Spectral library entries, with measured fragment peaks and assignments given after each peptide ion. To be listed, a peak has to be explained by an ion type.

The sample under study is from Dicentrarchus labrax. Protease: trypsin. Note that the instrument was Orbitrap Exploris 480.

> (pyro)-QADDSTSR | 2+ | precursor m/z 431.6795
129.114 4 imm(R)
155.082 21 a2
158.092 24 y1-NH3
175.119 100 y1
183.077 17 b2
262.151 15 y2
298.103 7 b3
363.200 16 y3
450.230 26 y4
547.247 5 y5-H2O
565.257 12 y5
662.277 7 y6-H2O
680.290 5 y6
Match probability: 99%

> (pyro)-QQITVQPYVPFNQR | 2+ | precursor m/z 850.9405
120.081 15 imm(F)
136.076 19 imm(Y)
173.129 9 internal TV-CO
175.119 11 y1
183.114 2 internal TV-H2O
187.144 6 internal IT-CO
197.128 9 internal VP
201.124 11 internal TV
212.103 3 a2
215.139 7 internal IT
226.119 3 internal QP
228.135 3 internal VQ
240.098 13 b2
261.125 4 internal PY
325.188 9 a3
329.183 6 internal TVQ
353.182 13 b3
389.185 3 internal QPY
426.234 2 a4
436.219 81 b4-H2O
454.230 30 b4
535.288 30 b5-H2O
553.296 6 b5
644.317 8 y5-NH3
661.342 69 y5
760.414 8 y6
923.474 6 y7
1003.506 4 y8-NH3
1020.527 100 y8
1131.567 12 y9-NH3
1148.586 35 y9
1247.663 8 y10
Match probability: 99%